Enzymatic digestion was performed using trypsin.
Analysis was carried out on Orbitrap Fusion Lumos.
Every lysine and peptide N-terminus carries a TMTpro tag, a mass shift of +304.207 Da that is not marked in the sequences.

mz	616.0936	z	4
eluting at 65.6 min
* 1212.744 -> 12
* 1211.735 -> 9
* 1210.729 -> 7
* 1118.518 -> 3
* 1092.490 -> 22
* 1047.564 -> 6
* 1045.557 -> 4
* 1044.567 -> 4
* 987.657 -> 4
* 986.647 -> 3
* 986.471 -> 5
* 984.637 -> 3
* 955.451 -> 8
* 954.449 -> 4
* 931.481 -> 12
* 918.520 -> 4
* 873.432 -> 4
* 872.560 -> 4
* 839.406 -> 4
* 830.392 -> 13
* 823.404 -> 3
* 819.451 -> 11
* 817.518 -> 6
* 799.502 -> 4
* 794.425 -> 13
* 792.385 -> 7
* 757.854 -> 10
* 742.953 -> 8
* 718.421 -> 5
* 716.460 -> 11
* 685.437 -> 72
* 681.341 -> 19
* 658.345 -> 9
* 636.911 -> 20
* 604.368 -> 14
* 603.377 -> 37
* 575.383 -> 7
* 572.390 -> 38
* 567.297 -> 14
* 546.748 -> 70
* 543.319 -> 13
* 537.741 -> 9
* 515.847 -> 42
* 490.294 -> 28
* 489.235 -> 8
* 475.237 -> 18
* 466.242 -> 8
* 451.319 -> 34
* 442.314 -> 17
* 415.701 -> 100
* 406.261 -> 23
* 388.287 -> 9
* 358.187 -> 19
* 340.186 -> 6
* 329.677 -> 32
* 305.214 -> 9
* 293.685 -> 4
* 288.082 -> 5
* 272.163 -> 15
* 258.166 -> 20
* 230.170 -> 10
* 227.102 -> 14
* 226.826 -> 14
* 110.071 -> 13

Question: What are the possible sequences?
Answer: THDGDFDPELFKK
Confidence: 99%

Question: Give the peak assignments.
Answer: [(415.701, "b5^2+"), (685.437, "y6^2+"), (546.748, "b7^2+"), (515.847, "y3^2+"), (572.390, "y4^2+"), (451.319, "y1"), (329.677, "b3^2+"), (406.261, "b1"), (1092.490, "b7"), (636.911, "y5^2+"), (358.187, "b4^2+"), (442.314, "y2^2+"), (272.163, "b2^2+"), (227.102, "internal PE"), (110.071, "H immonium"), (543.319, "b2"), (830.392, "b5"), (305.214, "tag ion"), (537.741, "b7-H2O^2+"), (658.345, "b3"), (742.953, "y7^2+"), (489.235, "b6^2+"), (340.186, "internal PEL"), (288.082, "internal DGD")]
Another precursor seems to contribute: QGLITLQDDELHINPAHSR/4 at m/z 616.08, with b2 490.294, y5 567.297, b3 603.377, y6 681.341, b4 716.460, y7 794.425, y8 931.481, y9 1044.567